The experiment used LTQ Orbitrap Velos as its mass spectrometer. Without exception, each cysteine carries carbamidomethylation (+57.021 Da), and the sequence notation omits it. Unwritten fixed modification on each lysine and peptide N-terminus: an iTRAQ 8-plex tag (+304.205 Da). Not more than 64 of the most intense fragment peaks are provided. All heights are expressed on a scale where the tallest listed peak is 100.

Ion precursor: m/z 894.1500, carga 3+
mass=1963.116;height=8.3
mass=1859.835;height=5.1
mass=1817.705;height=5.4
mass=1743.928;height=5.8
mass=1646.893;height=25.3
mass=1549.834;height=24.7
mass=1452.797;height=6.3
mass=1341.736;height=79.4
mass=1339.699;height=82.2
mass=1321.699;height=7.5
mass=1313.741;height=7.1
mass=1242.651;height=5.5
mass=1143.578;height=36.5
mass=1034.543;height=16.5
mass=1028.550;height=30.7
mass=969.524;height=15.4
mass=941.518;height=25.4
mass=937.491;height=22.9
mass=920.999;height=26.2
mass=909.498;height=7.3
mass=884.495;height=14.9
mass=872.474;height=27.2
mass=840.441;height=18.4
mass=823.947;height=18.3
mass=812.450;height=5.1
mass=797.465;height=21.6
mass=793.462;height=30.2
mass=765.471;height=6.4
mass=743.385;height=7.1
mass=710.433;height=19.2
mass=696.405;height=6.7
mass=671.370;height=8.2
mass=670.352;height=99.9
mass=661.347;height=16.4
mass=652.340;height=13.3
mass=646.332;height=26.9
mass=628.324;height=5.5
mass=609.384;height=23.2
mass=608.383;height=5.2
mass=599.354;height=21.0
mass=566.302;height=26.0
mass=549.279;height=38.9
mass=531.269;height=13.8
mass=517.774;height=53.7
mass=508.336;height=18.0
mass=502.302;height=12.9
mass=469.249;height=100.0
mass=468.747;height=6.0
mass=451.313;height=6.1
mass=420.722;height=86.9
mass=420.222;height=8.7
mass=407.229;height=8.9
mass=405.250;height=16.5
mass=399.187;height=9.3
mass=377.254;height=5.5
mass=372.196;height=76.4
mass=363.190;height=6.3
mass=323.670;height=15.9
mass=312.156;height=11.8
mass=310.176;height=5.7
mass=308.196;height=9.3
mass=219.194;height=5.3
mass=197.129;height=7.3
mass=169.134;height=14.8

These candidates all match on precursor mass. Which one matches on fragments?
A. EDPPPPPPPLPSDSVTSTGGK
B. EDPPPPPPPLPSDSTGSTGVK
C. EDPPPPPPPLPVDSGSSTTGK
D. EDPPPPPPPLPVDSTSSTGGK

C

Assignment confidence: 99%
Fragment assignments: 451.313 (y1), 508.336 (y2), 609.384 (y3), 710.433 (y4), 797.465 (y5), 884.495 (y6), 941.518 (y7), 1028.550 (y8), 1143.578 (y9), 1242.651 (y10), 1339.699 (y11), 670.352 (y11++), 1549.834 (y13), 1646.893 (y14), 823.947 (y14++), 1743.928 (y15), 872.474 (y15++), 920.999 (y16++), 969.524 (y17++), 549.279 (b2), 646.332 (b3), 743.385 (b4), 840.441 (b5), 937.491 (b6), 1034.543 (b7), 1341.736 (b10), 1321.699 (y11-H2O), 661.347 (y11-H2O++), 531.269 (b2-H2O), 628.324 (b3-H2O), 812.450 (a5), 909.498 (a6), 1313.741 (a10), 169.134 (PV-CO internal), 197.129 (PV internal), 308.196 (PPL internal), 312.156 (PVD internal), 399.187 (PVDS internal), 405.250 (PPPL internal), 502.302 (PPPPL internal), 599.354 (PPPPPL internal)